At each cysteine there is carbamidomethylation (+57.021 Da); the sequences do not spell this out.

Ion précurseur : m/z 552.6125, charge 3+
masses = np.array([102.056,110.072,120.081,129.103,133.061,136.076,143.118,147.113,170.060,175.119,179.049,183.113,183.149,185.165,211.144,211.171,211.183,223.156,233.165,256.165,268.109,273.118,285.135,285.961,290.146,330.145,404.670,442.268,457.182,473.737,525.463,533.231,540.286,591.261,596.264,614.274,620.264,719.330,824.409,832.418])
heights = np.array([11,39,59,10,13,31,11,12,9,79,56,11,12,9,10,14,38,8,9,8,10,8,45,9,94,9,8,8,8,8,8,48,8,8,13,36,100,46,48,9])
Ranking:
1. FHPTMPLIVSGADDR, 99%
Elemental formula: C73H114N20O22S
Monoisotopic mass: 1654.8137 Da
Error: +1.2 ppm
Share of listed intensity explained: 68%
Bond coverage: 8 of 14
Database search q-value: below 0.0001
Measured neutral mass: 1654.816 Da
Peptide ends: one end was not made by the enzyme
Residues whose order the peaks leave open: F1-H2, P3-M5, P6-L7, G11-D13
Fragment assignments: H immonium = 110.072; F immonium = 120.081; y1 = 175.119; PL-CO internal = 183.149; PL internal = 211.144; y2-NH3 = 273.118; b2 = 285.135; y2 = 290.146; PTM internal = 330.145; y5 = 533.231; PTMPL internal = 540.286; b5-H2O = 596.264; b5 = 614.274; y6 = 620.264; y7 = 719.330; b7 = 824.409; y8 = 832.418

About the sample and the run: Species of origin: Homo sapiens. Recorded for this sample: material: brain microvessels; extract: tryptic peptides (FASP). Digested with trypsin. Fragmentation was carried out by HCD, with Q Exactive HF as the instrument.